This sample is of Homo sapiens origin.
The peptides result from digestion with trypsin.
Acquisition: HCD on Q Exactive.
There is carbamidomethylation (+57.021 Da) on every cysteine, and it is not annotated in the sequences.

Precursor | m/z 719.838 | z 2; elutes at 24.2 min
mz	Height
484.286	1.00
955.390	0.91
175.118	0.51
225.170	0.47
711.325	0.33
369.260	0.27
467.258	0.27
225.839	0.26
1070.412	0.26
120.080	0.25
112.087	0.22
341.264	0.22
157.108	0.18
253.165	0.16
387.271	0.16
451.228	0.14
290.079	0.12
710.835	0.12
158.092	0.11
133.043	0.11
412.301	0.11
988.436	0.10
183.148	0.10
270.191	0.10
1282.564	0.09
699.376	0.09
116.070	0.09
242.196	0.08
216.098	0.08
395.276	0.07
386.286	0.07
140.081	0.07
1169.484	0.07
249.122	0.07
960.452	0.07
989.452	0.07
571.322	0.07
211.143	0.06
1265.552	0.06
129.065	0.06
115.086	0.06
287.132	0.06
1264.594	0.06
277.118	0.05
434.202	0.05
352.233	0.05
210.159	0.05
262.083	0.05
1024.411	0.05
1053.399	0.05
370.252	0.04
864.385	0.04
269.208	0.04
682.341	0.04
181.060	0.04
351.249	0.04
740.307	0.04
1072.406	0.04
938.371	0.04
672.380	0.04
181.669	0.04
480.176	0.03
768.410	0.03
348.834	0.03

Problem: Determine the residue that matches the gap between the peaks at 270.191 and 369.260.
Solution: The match is valine (V): gap 99.069, residue mass 99.068.

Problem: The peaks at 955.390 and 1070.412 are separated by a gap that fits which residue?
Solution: Here the gap is 115.022, a match for asparagine (N) with deamidation with its residue mass of 115.027.

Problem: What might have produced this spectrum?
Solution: RLVN[Deamidated]SQCEFER
Match confidence: 99%

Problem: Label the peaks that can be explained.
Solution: 175.118 y1; 451.228 y3; 740.307 y5; 955.390 y7; 1070.412 y8; 1169.484 y9; 1282.564 y10; 270.191 b2; 369.260 b3; 484.286 b4; 571.322 b5; 699.376 b6; 157.108 y1-H2O; 158.092 y1-NH3; 287.132 y2-NH3; 434.202 y3-NH3; 938.371 y7-NH3; 1053.399 y8-NH3; 1265.552 y10-NH3; 253.165 b2-NH3; 351.249 b3-H2O; 352.233 b3-NH3; 467.258 b4-NH3; 242.196 a2; 341.264 a3; 710.835 p-H2O++; 711.325 p-NH3++; 216.098 int(SQ); 249.122 int(EF-CO); 262.083 int(CE-CO); 277.118 int(EF); 290.079 int(CE); 112.087 immonium R-NH3; 120.080 immonium F; 133.043 immonium C(cam)